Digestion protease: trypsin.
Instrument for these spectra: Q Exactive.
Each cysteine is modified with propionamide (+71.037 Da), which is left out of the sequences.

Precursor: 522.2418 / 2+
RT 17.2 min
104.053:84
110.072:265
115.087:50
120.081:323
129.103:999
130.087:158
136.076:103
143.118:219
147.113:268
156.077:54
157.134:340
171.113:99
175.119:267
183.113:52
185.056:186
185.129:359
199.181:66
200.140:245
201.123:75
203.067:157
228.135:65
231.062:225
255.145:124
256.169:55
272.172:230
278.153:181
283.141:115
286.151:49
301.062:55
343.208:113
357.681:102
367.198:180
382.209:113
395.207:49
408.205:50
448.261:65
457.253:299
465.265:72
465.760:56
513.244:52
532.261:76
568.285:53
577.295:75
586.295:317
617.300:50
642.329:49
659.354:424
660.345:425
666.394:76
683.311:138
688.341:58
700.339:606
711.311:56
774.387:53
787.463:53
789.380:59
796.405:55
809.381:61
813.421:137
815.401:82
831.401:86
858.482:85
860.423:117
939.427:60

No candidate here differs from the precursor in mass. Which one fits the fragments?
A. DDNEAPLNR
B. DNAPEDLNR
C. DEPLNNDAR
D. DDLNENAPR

Candidate D.

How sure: very high
Peak assignments: 175.119 = y1 | 203.067 = a2 | 231.062 = b2 | 255.145 = y2-NH3 | 272.172 = y2 | 283.141 = NAP internal | 343.208 = y3 | 457.253 = y4 | 568.285 = y5-H2O | 586.295 = y5 | 683.311 = y6-NH3 | 700.339 = y6 | 813.421 = y7